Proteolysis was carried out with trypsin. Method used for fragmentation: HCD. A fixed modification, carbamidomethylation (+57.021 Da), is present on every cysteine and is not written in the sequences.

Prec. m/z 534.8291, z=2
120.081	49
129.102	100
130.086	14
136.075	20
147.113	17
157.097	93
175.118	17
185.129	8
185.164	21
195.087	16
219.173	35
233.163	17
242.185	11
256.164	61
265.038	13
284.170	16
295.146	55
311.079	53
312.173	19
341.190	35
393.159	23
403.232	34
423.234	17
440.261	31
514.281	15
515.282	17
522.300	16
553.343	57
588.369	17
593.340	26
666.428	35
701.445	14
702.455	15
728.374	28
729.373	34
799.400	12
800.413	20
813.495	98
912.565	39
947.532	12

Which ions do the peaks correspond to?
120.081 = Imm-F | 129.102 = a1 | 130.086 = y1-NH3 | 147.113 = y1 | 157.097 = b1 | 195.087 = internal-GH | 256.164 = b2 | 284.170 = y2 | 341.190 = y3 | 403.232 = b3 | 423.234 = y4-NH3 | 440.261 = y4 | 553.343 = y5 | 666.428 = y6 | 813.495 = y7 | 912.565 = y8

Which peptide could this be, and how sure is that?
[+43.0058]-IVFLLVGHK
Confidence: near certain